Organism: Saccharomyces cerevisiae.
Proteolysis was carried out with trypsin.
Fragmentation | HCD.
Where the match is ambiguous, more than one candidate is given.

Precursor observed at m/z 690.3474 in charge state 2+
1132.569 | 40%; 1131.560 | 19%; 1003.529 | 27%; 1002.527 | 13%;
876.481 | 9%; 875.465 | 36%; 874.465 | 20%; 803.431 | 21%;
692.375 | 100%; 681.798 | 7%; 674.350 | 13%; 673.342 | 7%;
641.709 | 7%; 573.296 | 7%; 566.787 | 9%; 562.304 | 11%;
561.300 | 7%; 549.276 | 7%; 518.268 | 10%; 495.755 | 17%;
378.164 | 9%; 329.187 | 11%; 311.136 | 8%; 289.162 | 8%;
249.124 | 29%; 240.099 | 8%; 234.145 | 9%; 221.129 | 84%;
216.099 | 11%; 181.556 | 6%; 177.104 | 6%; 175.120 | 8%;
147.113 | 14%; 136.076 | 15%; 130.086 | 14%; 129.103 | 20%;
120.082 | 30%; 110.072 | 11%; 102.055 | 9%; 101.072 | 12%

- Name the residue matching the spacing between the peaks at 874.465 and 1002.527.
  They sit 128.062 apart, and that matches glutamine (Q) (residue mass 128.059).

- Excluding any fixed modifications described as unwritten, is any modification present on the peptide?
  No, there is none to report.

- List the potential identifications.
  TFEQALEEERK (0.99)

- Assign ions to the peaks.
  [(101.072, "immonium Q"), (102.055, "immonium E"), (120.082, "immonium F"), (129.103, "y1-H2O"), (130.086, "y1-NH3"), (147.113, "y1"), (221.129, "a2"), (249.124, "b2"), (378.164, "b3"), (561.300, "y4"), (803.431, "y6"), (874.465, "y7"), (1002.527, "y8"), (1131.560, "y9")]

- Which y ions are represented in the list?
  y1, y4, y6, y7, y8 and y9.